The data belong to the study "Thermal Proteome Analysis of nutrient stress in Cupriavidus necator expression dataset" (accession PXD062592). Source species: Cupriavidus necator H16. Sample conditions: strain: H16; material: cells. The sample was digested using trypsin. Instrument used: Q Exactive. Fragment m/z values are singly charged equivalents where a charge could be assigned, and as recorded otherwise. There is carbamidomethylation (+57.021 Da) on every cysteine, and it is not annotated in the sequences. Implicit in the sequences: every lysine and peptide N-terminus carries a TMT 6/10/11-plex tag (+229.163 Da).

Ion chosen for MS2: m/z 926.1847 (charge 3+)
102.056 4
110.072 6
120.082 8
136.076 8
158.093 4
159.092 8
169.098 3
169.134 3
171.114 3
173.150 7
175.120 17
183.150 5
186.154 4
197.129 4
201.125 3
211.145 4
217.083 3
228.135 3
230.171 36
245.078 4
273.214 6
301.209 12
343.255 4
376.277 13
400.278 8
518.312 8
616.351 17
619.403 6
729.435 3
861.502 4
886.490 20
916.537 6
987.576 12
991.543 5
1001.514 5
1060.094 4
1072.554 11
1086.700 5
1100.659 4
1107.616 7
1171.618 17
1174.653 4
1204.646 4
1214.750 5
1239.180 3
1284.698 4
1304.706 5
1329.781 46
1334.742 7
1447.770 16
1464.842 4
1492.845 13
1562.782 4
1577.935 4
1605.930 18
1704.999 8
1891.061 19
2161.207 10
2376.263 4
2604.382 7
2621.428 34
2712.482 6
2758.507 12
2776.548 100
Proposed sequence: AVTDLKQDYLVADINLAGWGR (prob. 99%)
Modified residues: only the fixed ones | Chemical formula: C120[13C]8H204N30[15N]2O36 | Monoisotopic mass: 2775.5325 Da | Cleavages seen: 13 of 20 | Cleavage: one end was not made by the enzyme
Fragment annotation:
m/z 136.076: Y immonium
m/z 158.093: y1-NH3
m/z 159.092: W immonium
m/z 171.114: int(VA)
m/z 175.120: y1
m/z 201.125: int(VT)
m/z 217.083: int(TD)
m/z 228.135: int(IN)
m/z 230.171: whole tag
m/z 273.214: a1
m/z 301.209: b1
m/z 400.278: b2
m/z 616.351: b4
m/z 729.435: b5
m/z 886.490: y8
m/z 1001.514: y9
m/z 1072.554: y10
m/z 1086.700: b6
m/z 1107.616: b16-NH3²⁺
m/z 1171.618: y11
m/z 1214.750: b7
m/z 1284.698: y12
m/z 1329.781: b8
m/z 1447.770: y13
m/z 1464.842: a9
m/z 1492.845: b9
m/z 1562.782: y14
m/z 1577.935: a10
m/z 1605.930: b10
m/z 1704.999: b11
m/z 1891.061: b13
m/z 2161.207: y17
m/z 2776.548: precursor